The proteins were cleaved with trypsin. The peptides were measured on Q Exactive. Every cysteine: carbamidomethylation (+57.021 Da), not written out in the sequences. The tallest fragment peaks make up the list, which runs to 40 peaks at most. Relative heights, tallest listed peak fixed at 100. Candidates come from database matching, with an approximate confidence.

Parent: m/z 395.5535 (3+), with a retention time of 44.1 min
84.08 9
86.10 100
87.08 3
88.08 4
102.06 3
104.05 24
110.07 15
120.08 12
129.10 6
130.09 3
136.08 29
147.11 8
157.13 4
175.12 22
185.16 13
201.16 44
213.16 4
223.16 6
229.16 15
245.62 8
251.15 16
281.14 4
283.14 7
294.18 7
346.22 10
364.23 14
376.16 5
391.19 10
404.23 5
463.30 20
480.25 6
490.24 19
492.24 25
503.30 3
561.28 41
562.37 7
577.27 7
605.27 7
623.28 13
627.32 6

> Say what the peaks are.
y1 (175.12), y3 (391.19), y4 (492.24), y5 (623.28), b2 (251.15), b3 (364.23), b4 (463.30), b5 (562.37), y5-H2O (605.27), b3-H2O (346.22), a2 (223.16), internal-LV-CO (185.16), internal-LV (213.16), L/I immonium (86.10), E immonium (102.06), M immonium (104.05), H immonium (110.07)

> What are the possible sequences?
1. HLLVVMTSER (very strong, 99%)

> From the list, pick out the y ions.
y1, y3, y4 and y5.

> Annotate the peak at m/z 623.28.
That peak, m/z 623.28, is y5: the last 5 residues (MTSER), charge 1+.

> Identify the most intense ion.
The peak at m/z 86.10 belongs to L/I immonium, i.e. the immonium ion of leucine or isoleucine.

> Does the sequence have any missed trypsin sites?
None.